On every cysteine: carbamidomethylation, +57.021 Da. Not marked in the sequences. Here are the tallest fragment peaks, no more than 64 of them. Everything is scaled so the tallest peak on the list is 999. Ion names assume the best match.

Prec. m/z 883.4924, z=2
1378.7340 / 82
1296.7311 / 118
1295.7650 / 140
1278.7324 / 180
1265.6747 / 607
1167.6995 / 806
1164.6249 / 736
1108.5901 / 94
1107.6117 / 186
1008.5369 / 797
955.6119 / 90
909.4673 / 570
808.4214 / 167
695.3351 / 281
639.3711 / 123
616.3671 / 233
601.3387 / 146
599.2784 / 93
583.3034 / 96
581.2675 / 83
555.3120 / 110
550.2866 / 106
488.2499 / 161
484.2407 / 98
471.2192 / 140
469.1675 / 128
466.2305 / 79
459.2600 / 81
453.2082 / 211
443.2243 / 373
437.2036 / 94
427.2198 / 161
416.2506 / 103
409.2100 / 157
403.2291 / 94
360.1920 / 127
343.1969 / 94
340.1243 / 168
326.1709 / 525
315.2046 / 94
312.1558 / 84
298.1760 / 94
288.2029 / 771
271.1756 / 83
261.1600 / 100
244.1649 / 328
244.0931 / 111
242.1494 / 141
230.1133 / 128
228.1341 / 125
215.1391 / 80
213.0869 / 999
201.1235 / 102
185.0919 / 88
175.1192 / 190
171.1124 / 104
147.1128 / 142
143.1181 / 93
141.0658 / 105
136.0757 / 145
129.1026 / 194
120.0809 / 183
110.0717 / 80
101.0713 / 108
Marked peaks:
  147.1128 y1 +K
  244.1649 y2 +P
  315.2046 y3 +A
  416.2506 y4 +T
  616.3671 y6 +SL
  955.6119 y9 +LLI
  1167.6995 y11 +PD
  1295.7650 y12 +Q
  244.0931 b3 +GN(deam)A
  471.2192 b6 +GGI
  599.2784 b7 +Q
  129.1026 y1-18
  298.1760 y3-17
  1278.7324 y12-17
  639.3711 y12-18^2
  340.1243 b5-18
  453.2082 b6-18
  581.2675 b7-18
  443.2243 a6
  228.1341 int. GGI
  326.1709 int. PDL
  101.0713 Imm-Q
Top hit: GN(deam)AGGIQPDLLISLTAPK
Est. probability: 98%
Alternatives: none
PTMs: deamidation on N2
Precursor mass error: +4.6 ppm
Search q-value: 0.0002
Organism: Homo sapiens
Precursor neutral mass: 1764.970 Da
Residues whose order the peaks leave open: G1-A3, G4-I6, P8-D9, S13-L14

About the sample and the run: Sampled organism(s): Homo sapiens. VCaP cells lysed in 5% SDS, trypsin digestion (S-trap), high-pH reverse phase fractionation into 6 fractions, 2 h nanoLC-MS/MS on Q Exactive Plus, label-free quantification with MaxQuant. Conditions of this sample: strain: VCaP; material: prostate cancer cell line. Enzyme: trypsin. How were the spectra acquired? On Q Exactive Plus, using HCD.